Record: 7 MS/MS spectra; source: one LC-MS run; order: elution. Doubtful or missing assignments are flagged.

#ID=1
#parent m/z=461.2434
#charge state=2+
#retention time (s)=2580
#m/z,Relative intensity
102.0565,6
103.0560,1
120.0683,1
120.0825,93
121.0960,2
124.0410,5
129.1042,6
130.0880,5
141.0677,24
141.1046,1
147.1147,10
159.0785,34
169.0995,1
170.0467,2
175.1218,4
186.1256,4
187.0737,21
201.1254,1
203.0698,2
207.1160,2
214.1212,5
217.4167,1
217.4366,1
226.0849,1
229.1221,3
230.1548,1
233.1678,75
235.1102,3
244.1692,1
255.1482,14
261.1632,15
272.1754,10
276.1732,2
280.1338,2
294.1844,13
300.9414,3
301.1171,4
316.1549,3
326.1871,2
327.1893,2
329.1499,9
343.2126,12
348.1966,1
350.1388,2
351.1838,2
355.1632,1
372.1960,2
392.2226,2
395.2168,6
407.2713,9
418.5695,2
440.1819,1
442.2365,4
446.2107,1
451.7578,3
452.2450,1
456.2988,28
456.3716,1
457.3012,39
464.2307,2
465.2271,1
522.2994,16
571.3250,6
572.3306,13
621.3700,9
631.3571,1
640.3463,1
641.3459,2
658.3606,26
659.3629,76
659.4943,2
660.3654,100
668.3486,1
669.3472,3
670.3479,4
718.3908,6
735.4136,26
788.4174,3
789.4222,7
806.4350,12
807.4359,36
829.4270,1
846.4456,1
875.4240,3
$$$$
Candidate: GENVDLFK 99%
Ion assignments: 120.0825 (F immonium) | 159.0785 (a_2) | 735.4136 (y_6) | 187.0737 (b_2) | 522.2994 (y_4) | 294.1844 (y_2) | 147.1147 (y_1) | 621.3700 (y_5) | 329.1499 (NVD internal) | 407.2713 (y_3) | 102.0565 (E immonium) | 129.1042 (y_1-H2O) | 718.3908 (y_6-NH3) | 130.0880 (y_1-NH3) | 442.2365 (NVDL internal) | 301.1171 (b_3) | 276.1732 (y_2-H2O) | 846.4456 (y_7-H2O)
Looks chimeric with: LFSDIAPR, charge 2, m/z 459.76; its peaks: 175.1218 (y_1) | 261.1632 (b_2) | 272.1754 (y_2) | 343.2126 (y_3) | 348.1966 (b_3) | 456.2988 (y_4) | 571.3250 (y_5) | 658.3606 (y_6)

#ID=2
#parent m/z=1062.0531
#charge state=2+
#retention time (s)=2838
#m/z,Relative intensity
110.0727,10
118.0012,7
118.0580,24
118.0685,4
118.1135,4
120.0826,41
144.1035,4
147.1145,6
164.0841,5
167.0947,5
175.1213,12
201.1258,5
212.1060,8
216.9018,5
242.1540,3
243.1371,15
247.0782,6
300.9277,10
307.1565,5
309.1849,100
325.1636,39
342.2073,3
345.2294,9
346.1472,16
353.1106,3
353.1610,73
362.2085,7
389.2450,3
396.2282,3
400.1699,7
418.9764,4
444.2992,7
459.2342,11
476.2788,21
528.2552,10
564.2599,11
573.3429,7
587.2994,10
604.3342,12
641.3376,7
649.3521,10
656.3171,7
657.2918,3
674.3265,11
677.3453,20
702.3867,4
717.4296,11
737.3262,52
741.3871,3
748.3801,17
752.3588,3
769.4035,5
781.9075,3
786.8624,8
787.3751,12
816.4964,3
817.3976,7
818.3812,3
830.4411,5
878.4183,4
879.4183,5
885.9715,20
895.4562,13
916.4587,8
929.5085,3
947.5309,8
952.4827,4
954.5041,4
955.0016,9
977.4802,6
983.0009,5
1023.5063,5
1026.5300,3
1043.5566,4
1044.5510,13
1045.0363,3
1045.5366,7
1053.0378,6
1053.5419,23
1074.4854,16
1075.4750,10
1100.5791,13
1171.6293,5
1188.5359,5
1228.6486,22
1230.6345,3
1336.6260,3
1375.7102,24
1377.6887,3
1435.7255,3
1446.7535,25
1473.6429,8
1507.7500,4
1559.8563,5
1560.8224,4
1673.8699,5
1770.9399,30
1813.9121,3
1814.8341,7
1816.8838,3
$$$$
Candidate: ASGHPNIAFGAGNVQEEVGLR 99%
Ion assignments: 353.1610 (b_4) | 120.0826 (F immonium) | 325.1636 (a_4) | 1770.9399 (y_17) | 1446.7535 (y_14) | 1375.7102 (y_13) | 1053.5419 (precursor-NH3++) | 1228.6486 (y_12) | 677.3453 (b_7) | 885.9715 (y_17++) | 748.3801 (b_8) | 895.4562 (b_9) | 1100.5791 (y_10) | 175.1213 (y_1) | 564.2599 (b_6) | 649.3521 (a_7) | 110.0727 (H immonium) | 955.0016 (y_18++ iso1) | 345.2294 (y_3) | 444.2992 (y_4) | 573.3429 (y_5) | 1053.0378 (precursor-H2O++) | 830.4411 (y_7) | 1171.6293 (y_11) | 1673.8699 (y_16) | 1023.5063 (b_11) | 983.0009 (y_19++) | 1559.8563 (y_15) | 952.4827 (b_10) | 702.3867 (y_6) | 1043.5566 (y_9) | 954.5041 (y_18++) | 878.4183 (b_9-NH3) | 1026.5300 (y_20++) | 396.2282 (PNIA internal) | 929.5085 (y_8)

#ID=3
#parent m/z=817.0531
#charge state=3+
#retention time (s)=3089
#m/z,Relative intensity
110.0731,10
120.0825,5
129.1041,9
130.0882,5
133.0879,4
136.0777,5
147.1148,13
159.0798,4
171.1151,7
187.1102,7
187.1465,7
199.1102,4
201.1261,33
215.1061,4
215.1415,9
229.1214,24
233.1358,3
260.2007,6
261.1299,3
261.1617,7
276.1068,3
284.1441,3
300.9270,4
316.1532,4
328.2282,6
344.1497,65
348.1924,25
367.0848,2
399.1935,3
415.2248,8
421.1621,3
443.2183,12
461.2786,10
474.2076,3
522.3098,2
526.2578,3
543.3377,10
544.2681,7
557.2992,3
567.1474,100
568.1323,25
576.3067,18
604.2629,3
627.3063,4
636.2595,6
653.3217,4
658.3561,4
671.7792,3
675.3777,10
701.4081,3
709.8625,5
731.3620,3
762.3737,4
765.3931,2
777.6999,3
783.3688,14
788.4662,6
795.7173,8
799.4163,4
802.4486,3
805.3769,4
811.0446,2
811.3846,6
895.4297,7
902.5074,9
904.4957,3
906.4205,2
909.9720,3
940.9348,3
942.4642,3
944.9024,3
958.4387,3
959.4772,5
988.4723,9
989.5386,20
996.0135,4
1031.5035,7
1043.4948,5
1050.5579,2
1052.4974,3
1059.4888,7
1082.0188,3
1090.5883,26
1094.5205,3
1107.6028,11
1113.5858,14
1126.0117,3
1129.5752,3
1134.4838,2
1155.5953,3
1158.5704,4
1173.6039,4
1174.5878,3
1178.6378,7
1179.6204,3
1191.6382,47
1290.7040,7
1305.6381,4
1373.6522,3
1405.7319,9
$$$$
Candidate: TPM[Oxidation]QWTDEEHAGFTTGTPWLK 99%
Ion assignments: 1090.5883 (y_10-NH3) | 783.3688 (y_20+++) | 147.1148 (y_1) | 1107.6028 (y_10) | 110.0731 (H immonium) | 543.3377 (y_4) | 988.4723 (y_17++) | 129.1041 (y_1-H2O) | 795.7173 (precursor-CH4SO+++) | 895.4297 (y_16++) | 171.1151 (a_2) | 1178.6378 (y_11) | 811.3846 (precursor-NH3+++) | 636.2595 (b_10++) | 260.2007 (y_2) | 1043.4948 (y_18-H2O++) | 130.0882 (y_1-NH3) | 120.0825 (F immonium) | 199.1102 (b_2) | 658.3561 (y_12++) | 1052.4974 (y_18++) | 701.4081 (y_6) | 474.2076 (b_4) | 671.7792 (b_11++) | 802.4486 (y_7) | 1126.0117 (y_19++) | 944.9024 (b_17-H2O++) | 811.0446 (precursor-H2O+++) | 1050.5579 (y_9)
Looks chimeric with: DIDVTTSNLVDISNK, charge 2, m/z 817.43; its peaks: 229.1214 (b_2) | 344.1497 (b_3) | 348.1924 (y_3) | 443.2183 (b_4) | 461.2786 (y_4) | 544.2681 (b_5) | 576.3067 (y_5) | 675.3777 (y_6) | 788.4662 (y_7) | 902.5074 (y_8) | 959.4772 (b_9) | 989.5386 (y_9) | 1191.6382 (y_11) | 1290.7040 (y_12) | 1405.7319 (y_13)

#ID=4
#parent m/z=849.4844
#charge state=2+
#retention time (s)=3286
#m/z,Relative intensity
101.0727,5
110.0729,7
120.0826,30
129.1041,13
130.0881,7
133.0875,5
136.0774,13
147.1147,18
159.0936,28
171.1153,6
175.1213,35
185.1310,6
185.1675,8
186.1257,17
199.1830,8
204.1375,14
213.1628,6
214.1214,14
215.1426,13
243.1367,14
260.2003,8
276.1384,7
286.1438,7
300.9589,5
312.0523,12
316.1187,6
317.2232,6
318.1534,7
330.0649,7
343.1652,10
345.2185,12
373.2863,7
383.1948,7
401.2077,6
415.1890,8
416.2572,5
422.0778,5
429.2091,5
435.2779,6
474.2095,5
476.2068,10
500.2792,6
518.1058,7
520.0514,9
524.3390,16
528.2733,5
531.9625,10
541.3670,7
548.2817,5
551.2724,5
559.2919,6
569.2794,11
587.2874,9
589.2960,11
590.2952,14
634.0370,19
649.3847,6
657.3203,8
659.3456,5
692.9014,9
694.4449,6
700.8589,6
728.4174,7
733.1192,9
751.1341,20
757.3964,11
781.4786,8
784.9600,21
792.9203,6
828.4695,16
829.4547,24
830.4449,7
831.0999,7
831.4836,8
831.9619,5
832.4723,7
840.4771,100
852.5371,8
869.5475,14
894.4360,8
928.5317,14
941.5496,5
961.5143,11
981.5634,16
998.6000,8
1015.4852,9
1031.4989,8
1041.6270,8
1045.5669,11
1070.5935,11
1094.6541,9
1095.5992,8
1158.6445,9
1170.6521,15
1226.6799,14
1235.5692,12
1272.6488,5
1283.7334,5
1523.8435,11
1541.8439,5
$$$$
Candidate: ELASWIEASGLPIRR 99%
Ion assignments: 840.4771 (precursor-H2O++) | 175.1213 (y_1) | 159.0936 (W immonium) | 784.9600 (y_14++) | 524.3390 (y_4-NH3) | 981.5634 (y_9-NH3) | 243.1367 (b_2) | 869.5475 (y_8) | 215.1426 (a_2) | 1523.8435 (b_14) | 569.2794 (b_5-H2O) | 587.2874 (b_5) | 1094.6541 (y_10-NH3) | 692.9014 (y_12++) | 781.4786 (y_7-NH3) | 998.6000 (y_9) | 728.4174 (y_13++) | 541.3670 (y_4) | 383.1948 (b_4-H2O) | 559.2919 (a_5) | 435.2779 (y_8++) | 649.3847 (y_11++) | 401.2077 (b_4) | 694.4449 (y_6-NH3)
Looks chimeric with: VGEEIEIVGINEAPTK, charge 2, m/z 849.46; its peaks: 147.1147 (y_1) | 286.1438 (b_3) | 345.2185 (y_3) | 415.1890 (b_4) | 416.2572 (y_4) | 528.2733 (b_5) | 657.3203 (b_6) | 659.3456 (y_6) | 829.4547 (y_8) | 1170.6521 (y_11) | 1283.7334 (y_12)

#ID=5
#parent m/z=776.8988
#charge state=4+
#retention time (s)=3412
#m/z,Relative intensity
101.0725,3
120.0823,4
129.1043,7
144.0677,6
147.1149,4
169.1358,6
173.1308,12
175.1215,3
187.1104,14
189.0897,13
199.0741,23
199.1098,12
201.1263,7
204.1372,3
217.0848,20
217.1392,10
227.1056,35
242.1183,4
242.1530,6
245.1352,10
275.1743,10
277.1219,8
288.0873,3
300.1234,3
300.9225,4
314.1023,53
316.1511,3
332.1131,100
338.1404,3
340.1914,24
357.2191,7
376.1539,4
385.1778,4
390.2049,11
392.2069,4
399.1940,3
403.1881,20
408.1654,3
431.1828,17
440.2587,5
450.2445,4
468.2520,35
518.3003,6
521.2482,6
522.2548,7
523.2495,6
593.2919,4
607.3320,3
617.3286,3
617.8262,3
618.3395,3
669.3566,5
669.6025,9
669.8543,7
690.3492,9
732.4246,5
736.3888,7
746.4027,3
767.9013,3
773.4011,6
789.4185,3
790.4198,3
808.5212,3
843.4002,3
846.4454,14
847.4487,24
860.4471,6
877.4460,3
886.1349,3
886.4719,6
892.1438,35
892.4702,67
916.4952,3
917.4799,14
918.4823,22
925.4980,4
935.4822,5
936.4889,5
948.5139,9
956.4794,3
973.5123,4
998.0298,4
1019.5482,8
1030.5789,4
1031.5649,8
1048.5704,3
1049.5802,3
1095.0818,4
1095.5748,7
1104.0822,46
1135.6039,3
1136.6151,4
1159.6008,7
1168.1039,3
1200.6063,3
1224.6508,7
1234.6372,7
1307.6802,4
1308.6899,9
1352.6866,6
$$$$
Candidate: DTDVPELQPDYLKDQLSQATDTIKDAGK 99%
Ion assignments: 332.1131 (b_3) | 892.4702 (y_24+++ iso1) | 314.1023 (b_3-H2O) | 1104.0822 (y_20++) | 227.1056 (PE internal) | 468.2520 (PELQ internal) | 892.1438 (y_24+++) | 340.1914 (PEL internal) | 199.0741 (b_2-H2O) | 217.0848 (b_2) | 403.1881 (a_4) | 431.1828 (b_4) | 187.1104 (y_2-NH3) | 189.0897 (a_2) | 173.1308 (LS-CO internal) | 199.1098 (PE-CO internal) | 390.2049 (y_4) | 275.1743 (y_3) | 948.5139 (y_9) | 1019.5482 (y_10) | 1159.6008 (y_21-NH3++) | 1234.6372 (y_12) | 129.1043 (y_1-H2O) | 357.2191 (LKD internal) | 736.3888 (y_20+++) | 1095.5748 (y_20-NH3++) | 1224.6508 (y_22++) | 201.1263 (LS internal) | 242.1530 (LQ internal) | 518.3003 (y_5) | 998.0298 (y_18++) | 1095.0818 (y_20-H2O++) | 376.1539 (PDY internal) | 147.1149 (y_1) | 204.1372 (y_2) | 617.8262 (y_12++) | 101.0725 (Q immonium) | 1168.1039 (y_21++) | 916.4952 (y_17++)
Looks chimeric with: IMFEIAGVSEEVAR, charge 2, m/z 775.91; its peaks: 175.1215 (y_1) | 245.1352 (b_2) | 392.2069 (b_3) | 521.2482 (b_4) | 690.3492 (y_6) | 789.4185 (y_7) | 846.4454 (y_8) | 917.4799 (y_9)

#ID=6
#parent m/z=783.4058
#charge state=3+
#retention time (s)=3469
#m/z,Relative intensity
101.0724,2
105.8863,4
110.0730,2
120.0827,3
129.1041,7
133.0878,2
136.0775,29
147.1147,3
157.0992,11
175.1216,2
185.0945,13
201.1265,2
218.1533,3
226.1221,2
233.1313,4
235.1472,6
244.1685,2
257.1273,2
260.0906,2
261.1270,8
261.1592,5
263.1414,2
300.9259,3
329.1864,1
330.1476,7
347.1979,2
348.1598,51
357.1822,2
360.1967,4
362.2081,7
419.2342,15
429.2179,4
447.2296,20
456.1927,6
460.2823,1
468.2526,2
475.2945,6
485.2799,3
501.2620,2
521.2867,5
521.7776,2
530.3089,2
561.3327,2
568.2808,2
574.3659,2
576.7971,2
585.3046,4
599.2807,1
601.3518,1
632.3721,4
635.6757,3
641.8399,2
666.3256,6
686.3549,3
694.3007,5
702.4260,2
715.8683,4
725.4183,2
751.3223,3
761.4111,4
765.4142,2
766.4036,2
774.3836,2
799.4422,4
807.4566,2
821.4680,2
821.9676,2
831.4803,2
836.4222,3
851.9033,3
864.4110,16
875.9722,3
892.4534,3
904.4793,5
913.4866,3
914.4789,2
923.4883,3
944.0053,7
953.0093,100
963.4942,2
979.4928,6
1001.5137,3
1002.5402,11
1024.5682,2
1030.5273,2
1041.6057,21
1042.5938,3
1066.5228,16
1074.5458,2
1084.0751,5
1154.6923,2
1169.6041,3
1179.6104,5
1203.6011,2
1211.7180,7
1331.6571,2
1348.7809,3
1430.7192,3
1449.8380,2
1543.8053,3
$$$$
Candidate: unidentified

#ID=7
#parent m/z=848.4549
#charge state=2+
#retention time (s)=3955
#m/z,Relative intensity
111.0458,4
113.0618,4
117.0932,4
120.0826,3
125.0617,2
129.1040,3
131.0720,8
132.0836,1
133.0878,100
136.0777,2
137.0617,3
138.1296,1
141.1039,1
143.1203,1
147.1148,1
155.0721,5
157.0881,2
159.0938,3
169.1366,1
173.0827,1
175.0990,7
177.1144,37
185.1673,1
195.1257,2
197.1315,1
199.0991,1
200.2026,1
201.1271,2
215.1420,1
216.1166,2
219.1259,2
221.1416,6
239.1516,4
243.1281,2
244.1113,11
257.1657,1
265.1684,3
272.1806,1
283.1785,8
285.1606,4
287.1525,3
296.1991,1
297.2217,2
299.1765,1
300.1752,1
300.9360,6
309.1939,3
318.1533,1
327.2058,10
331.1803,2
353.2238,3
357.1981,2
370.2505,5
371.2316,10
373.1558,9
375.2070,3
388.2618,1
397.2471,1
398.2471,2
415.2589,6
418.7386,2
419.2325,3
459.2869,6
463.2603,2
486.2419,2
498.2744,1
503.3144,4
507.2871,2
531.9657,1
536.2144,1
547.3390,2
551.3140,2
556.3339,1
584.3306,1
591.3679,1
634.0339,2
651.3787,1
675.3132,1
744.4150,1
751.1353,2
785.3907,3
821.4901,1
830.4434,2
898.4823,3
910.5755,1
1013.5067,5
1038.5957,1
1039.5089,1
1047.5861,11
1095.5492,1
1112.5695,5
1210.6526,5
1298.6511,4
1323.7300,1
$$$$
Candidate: GGIGLWVDIGTEGFFK 90%
Ion assignments: 1013.5067 (y_9) | 1112.5695 (y_10) | 370.2505 (a_5) | 285.1606 (b_4) | 1298.6511 (y_11) | 785.3907 (y_7) | 129.1040 (y_1-H2O) | 159.0938 (W immonium) | 898.4823 (y_8) | 120.0826 (F immonium) | 398.2471 (b_5) | 556.3339 (a_6) | 584.3306 (b_6) | 147.1148 (y_1) | 498.2744 (y_4) | 257.1657 (a_4) | 1095.5492 (y_10-NH3)

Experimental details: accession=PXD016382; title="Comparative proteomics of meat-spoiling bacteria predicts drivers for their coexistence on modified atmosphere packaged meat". Experimental condition: material: bacterial cells; medium: meat simulation medium; time: exponential growth phase. For digestion, trypsin was used. The measurements used Q Exactive HF-X as the mass spectrometer and HCD for fragmentation.